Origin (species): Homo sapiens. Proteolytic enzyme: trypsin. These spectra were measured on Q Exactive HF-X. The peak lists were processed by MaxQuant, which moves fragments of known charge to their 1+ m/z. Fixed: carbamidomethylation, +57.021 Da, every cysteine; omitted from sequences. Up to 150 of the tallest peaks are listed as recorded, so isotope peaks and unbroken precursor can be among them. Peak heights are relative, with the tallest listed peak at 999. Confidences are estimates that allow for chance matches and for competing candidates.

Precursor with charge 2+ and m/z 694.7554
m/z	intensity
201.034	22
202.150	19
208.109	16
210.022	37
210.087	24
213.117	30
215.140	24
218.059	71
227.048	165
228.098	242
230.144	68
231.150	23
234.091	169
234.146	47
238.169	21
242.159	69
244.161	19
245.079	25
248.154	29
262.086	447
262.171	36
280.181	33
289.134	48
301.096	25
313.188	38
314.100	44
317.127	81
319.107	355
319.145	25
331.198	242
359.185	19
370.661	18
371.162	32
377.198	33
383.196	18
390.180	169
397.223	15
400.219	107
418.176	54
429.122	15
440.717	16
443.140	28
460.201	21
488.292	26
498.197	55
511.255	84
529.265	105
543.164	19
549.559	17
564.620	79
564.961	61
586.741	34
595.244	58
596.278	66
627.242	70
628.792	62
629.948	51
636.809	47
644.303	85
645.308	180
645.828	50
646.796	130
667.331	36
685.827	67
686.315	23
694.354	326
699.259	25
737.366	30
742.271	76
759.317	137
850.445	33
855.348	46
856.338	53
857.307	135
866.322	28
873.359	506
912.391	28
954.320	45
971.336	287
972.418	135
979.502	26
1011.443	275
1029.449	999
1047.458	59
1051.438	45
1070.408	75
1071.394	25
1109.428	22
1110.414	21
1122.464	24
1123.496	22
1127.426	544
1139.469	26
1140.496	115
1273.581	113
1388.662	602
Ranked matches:
* TCGVNDDES[Phospho]PSK [confident]
Mods: phosphorylation on S9
Precursor mass error: -0.0 ppm
Intensity explained: 52%
Organism: Homo sapiens
Residues whose order the peaks leave open: T1-C2, N5-D6, S11-K12
Peak annotations:
int CG: 218.059
a2: 234.091
y2: 234.146
int DE: 245.079
b2: 262.086
b3-H2O: 301.096
y3-H2O: 313.188
int CGV: 317.127
b3: 319.107
y3: 331.198
a4: 390.180
y4-H3PO4: 400.219
b4: 418.176
y4: 498.197
y5-H3PO4: 529.265
y11-H3PO4^2: 595.244
y5: 627.242
y6: 742.271
y7-H3PO4: 759.317
y8-H3PO4: 873.359
y8-NH3: 954.320
y8: 971.336
y10-H3PO4: 1029.449
y9: 1070.408
y10-H2O: 1109.428
y10: 1127.426